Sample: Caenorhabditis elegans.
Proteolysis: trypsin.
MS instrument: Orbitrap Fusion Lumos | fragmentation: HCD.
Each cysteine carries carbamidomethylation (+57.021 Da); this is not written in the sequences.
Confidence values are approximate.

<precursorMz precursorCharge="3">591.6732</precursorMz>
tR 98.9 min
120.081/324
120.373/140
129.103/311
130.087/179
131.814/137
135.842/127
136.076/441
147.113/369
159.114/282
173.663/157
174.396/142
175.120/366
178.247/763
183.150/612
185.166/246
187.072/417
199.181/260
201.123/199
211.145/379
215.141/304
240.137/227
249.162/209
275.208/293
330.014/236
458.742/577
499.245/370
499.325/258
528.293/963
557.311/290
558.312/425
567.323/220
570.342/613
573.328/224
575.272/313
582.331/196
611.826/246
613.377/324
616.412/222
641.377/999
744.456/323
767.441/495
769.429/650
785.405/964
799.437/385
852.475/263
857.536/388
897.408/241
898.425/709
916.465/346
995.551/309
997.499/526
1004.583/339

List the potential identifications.
* RVQSGIQM[Oxidation]LQEIVKK (confidence 0.99)

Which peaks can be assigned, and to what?
y1 147.113, y2 275.208, y5 616.412, y6 744.456, y7 857.536, y8 1004.583, b5 528.293, b6 641.377, b7 769.429, b8 916.465, b8^2 458.742, y1-H2O 129.103, y1-NH3 130.087, y9-NH3^2 558.312, b8-CH4SO 852.475, a6 613.377, parent-CH4SO^3 570.342